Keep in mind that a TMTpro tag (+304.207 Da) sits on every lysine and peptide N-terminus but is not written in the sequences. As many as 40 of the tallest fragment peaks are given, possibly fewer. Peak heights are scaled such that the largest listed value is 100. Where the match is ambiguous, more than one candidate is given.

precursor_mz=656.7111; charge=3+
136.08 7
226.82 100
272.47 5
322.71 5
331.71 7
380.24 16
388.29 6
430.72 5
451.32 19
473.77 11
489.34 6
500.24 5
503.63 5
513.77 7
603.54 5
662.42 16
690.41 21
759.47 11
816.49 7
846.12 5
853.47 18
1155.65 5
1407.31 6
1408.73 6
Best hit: GNTLYWIGPPGGK
Est. probability: 0.99
PTMs: only the fixed ones | Formula: C80[13C]14H144N18[15N]4O23 | Precursor mass error: -0.6 ppm | Intensity explained: 40% | Bond coverage: 6 of 12 | Neutral mass: 1967.111 Da | Order taken from the database: G1-L4, W6-I7, P10-G12
Marked peaks: 690.41 = b4, 451.32 = y1, 853.47 = b5, 662.42 = y4, 380.24 = y5^2, 759.47 = y5, 136.08 = imm Y, 816.49 = y6, 331.71 = y4^2

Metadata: Digest: trypsin. The experiment used Orbitrap Fusion Lumos as its mass spectrometer.